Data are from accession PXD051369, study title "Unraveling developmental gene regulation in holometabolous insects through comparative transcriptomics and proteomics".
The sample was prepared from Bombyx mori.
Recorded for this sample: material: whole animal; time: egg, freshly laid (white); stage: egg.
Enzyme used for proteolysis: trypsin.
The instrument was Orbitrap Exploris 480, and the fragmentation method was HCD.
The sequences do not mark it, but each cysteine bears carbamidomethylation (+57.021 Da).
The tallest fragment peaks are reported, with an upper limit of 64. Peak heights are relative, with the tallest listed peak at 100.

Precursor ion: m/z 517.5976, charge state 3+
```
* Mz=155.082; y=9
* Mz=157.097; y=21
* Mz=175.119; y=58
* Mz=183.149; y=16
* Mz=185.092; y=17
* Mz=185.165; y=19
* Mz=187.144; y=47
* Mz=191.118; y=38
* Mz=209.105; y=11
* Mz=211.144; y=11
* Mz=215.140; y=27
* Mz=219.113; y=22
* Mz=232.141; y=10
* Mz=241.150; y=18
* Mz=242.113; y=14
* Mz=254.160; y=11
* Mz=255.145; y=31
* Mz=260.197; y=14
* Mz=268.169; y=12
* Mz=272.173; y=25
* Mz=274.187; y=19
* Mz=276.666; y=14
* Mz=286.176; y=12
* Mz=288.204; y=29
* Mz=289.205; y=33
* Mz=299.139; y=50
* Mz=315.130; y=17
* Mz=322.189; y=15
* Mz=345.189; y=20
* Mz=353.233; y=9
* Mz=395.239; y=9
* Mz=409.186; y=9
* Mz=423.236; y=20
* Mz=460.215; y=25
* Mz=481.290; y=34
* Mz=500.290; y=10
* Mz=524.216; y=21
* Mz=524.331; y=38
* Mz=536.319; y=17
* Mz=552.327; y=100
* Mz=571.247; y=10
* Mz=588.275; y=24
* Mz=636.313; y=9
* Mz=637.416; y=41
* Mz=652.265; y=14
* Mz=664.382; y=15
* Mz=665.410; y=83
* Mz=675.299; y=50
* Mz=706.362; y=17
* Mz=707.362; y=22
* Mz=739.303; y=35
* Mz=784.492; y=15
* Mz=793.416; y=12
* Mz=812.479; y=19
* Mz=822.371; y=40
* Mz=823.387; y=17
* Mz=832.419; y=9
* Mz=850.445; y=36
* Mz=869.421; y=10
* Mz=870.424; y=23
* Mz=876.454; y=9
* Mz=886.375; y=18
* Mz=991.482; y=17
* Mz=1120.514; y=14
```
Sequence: RPVQALFSQDSM[Oxidation]R
Posterior probability: 0.99
Mods: oxidation on M12
Chemical formula: C65H107N21O21S
Theoretical neutral mass: 1549.7671 Da
Intensity explained: 43%
Bond coverage: 10 of 12
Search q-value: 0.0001
Observed mass: 1549.771 Da
Order not shown by the fragments: R1-P2, S11-M12
Assigned peaks: 175.119 = y1, 232.141 = b4-H2O^2, 241.150 = b4^2, 254.160 = b2, 276.666 = b5^2, 345.189 = y3-CH4SO, 353.233 = b3, 409.186 = y3, 460.215 = y4-CH4SO, 481.290 = b4, 524.216 = y4, 524.331 = a5, 552.327 = b5, 588.275 = y5-CH4SO, 637.416 = a6, 652.265 = y5, 665.410 = b6, 739.303 = y6, 812.479 = b7, 822.371 = y7-CH4SO, 886.375 = y7